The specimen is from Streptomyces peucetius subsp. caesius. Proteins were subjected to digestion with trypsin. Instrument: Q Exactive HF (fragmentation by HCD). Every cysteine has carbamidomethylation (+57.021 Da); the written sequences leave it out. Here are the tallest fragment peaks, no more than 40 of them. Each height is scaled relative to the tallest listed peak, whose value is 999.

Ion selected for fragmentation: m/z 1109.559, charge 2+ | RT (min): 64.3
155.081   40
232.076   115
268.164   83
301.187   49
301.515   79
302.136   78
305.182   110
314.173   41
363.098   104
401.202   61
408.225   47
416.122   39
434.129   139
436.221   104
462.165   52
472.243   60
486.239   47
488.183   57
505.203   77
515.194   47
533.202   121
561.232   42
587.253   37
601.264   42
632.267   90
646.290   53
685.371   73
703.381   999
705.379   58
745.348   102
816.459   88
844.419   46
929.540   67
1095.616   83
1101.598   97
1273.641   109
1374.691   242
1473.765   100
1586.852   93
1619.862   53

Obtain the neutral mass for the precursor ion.
Take the m/z, subtract 1.00728, multiply what remains by 2, and you get 2217.103 Da.

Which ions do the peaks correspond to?
155.081 = int(PG); 232.076 = b2; 268.164 = int(LPG); 302.136 = int(SDV); 305.182 = y3; 363.098 = int(CSD); 401.202 = int(SDVV); 416.122 = b4-H2O; 434.129 = b4; 436.221 = y4; 462.165 = int(CSDV); 486.239 = int(PGLMS); 505.203 = a5; 515.194 = b5-H2O; 533.202 = b5; 632.267 = b6; 685.371 = y7-H2O; 703.381 = y7; 745.348 = b7; 816.459 = y8; 844.419 = b8; 929.540 = y9; 1101.598 = y11; 1273.641 = y13; 1374.691 = y14; 1473.765 = y15; 1586.852 = y16

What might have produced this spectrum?
ACSDVVLVTGDGDLLPGLMSAK (confident)

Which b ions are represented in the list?
b2, b4, b5, b6, b7 and b8.